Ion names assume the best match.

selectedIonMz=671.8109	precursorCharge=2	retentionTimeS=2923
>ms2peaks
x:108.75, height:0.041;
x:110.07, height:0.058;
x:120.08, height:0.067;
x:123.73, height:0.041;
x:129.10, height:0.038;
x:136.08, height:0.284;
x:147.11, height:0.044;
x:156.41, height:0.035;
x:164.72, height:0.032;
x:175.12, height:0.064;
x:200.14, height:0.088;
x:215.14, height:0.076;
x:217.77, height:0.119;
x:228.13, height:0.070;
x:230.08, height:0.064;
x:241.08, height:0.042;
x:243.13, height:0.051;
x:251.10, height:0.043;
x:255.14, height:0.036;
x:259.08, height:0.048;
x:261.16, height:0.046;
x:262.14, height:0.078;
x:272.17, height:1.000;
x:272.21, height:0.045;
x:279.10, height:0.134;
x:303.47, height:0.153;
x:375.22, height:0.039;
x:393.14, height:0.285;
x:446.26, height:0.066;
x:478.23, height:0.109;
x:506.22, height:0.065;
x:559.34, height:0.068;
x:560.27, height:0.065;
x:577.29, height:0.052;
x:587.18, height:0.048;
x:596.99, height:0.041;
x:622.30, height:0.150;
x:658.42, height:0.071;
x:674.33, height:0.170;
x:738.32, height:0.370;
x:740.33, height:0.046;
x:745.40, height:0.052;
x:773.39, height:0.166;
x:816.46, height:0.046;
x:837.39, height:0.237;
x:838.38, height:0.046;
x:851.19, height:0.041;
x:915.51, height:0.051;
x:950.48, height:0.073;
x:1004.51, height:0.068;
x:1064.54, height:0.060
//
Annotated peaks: imm F at 120.08 | imm Y at 136.08 | y1 at 175.12 | NL-CO internal at 200.14 | NL internal at 228.13 | DN internal at 230.08 | a2 at 251.10 | y2-NH3 at 255.14 | y2 at 272.17 | b2 at 279.10 | b3 at 393.14 | a4 at 478.23 | b4 at 506.22 | y6 at 738.32 | y7-CH4SO at 773.39 | y7 at 837.39 | y8 at 950.48
Best candidate: YDNLVGM[Oxidation]FDPR (high, 99%)
Modifications: oxidation on M7
Mass error: +3.7 ppm
Bonds covered: 6 of 10
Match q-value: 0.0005
Source protein: histidine--tRNA ligase (HisRS, Q8IQX8)
Location: 421-431

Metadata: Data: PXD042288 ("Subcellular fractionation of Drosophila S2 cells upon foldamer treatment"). The sample comes from Drosophila melanogaster. The sample: material: cultured cells; medium: Schneider's Drosophila medium; time: 48 h. Digestion was done with trypsin. The fragmentation method was HCD, and the measurements were made on Q Exactive HF.